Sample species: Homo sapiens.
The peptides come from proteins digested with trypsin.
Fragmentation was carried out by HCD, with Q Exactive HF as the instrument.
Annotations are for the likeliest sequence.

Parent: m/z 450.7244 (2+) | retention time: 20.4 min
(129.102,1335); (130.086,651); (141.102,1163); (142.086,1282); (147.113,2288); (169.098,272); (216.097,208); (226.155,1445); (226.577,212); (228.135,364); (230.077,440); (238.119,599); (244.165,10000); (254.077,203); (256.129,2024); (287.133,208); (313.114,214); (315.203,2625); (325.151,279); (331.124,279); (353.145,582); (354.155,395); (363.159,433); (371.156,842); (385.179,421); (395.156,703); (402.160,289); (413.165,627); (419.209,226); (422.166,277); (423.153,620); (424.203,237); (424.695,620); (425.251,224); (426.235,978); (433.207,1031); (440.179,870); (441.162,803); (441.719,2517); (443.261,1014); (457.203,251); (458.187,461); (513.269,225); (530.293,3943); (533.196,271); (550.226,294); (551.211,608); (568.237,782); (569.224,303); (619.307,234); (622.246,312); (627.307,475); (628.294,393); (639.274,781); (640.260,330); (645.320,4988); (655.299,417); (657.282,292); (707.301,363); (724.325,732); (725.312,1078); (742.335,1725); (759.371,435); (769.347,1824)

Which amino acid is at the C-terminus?
Lysine, written K.

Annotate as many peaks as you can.
147.113 = y1, 244.165 = y2, 315.203 = y3, 443.261 = y4, 530.293 = y5, 645.320 = y6, 142.086 = b1, 256.129 = b2, 371.156 = b3, 458.187 = b4, 657.282 = b6, 129.102 = y1-H2O, 130.086 = y1-NH3, 226.155 = y2-H2O, 425.251 = y4-H2O, 426.235 = y4-NH3, 513.269 = y5-NH3, 627.307 = y6-H2O, 628.294 = y6-NH3, 742.335 = y7-NH3, 238.119 = b2-H2O, 353.145 = b3-H2O, 440.179 = b4-H2O, 441.162 = b4-NH3, 568.237 = b5-H2O, 569.224 = b5-NH3, 639.274 = b6-H2O, 640.260 = b6-NH3, 228.135 = a2, 441.719 = precursor-H2O++, 141.102 = internal-AP-CO, 169.098 = internal-AP, 216.097 = internal-SQ, 230.077 = internal-ND, 287.133 = internal-SQA, 313.114 = internal-DSQ-H2O, 331.124 = internal-DSQ, 402.160 = internal-DSQA

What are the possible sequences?
(fo)-LNDSQAPK - fairly high

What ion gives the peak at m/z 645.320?
The identity of the m/z 645.320 peak is y6: the last 6 residues (DSQAPK), charge 1+.